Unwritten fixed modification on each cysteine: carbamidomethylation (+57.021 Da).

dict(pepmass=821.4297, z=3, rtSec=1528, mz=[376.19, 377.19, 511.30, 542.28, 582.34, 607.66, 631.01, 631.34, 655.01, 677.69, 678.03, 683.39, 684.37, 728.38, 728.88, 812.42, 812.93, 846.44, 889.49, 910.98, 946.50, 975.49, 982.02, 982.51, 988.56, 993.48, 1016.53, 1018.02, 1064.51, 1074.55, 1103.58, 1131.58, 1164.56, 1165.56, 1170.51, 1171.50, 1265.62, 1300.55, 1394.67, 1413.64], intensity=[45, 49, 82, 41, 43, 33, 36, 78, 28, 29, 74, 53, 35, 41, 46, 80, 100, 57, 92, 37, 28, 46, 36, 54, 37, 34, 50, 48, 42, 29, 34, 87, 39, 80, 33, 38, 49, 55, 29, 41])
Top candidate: TVGAVALDQTGALAAATSTGGMTNKR
Confidence: 0.60
Measured neutral mass: 2461.267 Da
Ion assignments: y5-H2O at 631.34, y8-H2O at 846.44, y20(2+) at 982.51, y21(2+) at 1018.02, y24(2+) at 1131.58, y13 at 1265.62

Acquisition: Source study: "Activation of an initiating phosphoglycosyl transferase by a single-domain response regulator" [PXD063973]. The sample under study is from Myxococcus xanthus DK 1622. Recorded for this sample: strain: DK1622 background; material: cells. Digestion protease: trypsin. Spectra were recorded on Orbitrap Exploris 480 using HCD fragmentation.